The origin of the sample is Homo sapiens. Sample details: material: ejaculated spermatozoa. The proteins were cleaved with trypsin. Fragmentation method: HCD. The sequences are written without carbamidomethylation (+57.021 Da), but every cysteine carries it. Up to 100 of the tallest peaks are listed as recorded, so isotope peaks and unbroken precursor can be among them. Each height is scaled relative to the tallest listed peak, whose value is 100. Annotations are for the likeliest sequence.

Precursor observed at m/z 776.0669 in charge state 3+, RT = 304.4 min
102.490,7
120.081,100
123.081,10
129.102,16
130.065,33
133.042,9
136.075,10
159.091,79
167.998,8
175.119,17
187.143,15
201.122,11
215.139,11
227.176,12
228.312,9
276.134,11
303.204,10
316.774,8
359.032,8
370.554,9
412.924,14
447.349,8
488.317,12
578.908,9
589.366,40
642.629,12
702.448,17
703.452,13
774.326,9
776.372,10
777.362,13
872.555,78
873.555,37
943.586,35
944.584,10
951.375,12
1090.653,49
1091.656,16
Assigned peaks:
175.119,y1 +R
488.317,y4 +TVL
589.366,y5 +T
702.448,y6 +L
872.555,y8 +GI
943.586,y9 +A
1090.653,y10 +F
951.375,b8
774.326,b7-NH3
187.143,int LT-CO
201.122,int TV
215.139,int LT
227.176,int IL
276.134,int FAG
120.081,imm F
133.042,imm C(cam)
159.091,imm W
703.452,y6 isotope
873.555,y8 isotope
944.584,y9 isotope
1091.656,y10 isotope
Putative peptide: QAVCFGQCWVFAGILTTVLR
Certainty: 90%
Other contenders: -
PTMs: only the fixed ones | Precursor mass error: +1.1 ppm | Backbone bonds with an ion: 8 of 19 | Protein: Protein-glutamine gamma-glutamyltransferase 4 (TGM4, P49221) | Taxon: Homo sapiens